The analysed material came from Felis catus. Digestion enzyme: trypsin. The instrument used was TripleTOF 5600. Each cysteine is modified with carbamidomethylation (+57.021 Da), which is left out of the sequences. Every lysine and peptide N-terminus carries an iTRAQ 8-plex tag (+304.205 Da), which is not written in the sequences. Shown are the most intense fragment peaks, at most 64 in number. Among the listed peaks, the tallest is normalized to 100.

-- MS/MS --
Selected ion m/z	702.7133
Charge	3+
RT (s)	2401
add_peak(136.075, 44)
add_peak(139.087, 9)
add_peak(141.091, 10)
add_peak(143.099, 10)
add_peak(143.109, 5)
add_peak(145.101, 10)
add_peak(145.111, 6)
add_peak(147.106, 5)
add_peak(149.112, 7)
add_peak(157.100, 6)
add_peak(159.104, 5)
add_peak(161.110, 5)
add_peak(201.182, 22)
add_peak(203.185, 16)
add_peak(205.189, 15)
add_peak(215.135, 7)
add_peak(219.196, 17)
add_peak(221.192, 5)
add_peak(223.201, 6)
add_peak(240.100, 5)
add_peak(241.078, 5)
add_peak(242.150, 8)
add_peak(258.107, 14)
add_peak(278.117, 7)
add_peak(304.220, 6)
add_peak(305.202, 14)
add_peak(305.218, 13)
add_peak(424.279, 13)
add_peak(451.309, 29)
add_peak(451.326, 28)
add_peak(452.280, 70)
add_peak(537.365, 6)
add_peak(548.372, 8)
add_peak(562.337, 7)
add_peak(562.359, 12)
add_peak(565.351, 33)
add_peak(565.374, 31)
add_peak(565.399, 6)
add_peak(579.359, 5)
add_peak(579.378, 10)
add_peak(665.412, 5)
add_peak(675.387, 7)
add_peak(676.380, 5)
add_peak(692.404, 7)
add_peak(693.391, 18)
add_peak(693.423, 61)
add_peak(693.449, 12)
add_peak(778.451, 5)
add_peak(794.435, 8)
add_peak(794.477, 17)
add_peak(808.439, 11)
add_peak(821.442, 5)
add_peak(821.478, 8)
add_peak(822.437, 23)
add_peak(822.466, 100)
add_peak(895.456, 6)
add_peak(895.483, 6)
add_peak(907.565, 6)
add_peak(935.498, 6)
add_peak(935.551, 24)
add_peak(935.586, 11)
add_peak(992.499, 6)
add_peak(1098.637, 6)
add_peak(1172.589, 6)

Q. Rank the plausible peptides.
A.
1. FLQEIYNSNNQK: 0.99

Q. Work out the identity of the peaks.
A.
822.47	b4
452.28	b1
693.42	b3
136.08	Y immonium
565.37	b2
935.55	b5
794.48	a4
258.11	QE internal
562.36	y2-NH3
579.38	y2
242.15	LQ internal
537.37	a2
240.10	QE-H2O internal

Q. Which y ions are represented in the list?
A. y2.

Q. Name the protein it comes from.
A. Fibrinogen C-terminal domain-containing protein (FGG, A0ABI7YZQ5), residues 135 to 146.

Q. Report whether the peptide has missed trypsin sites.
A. No site was missed.

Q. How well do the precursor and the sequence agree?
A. Computed m/z 702.7195, giving -8.8 ppm error.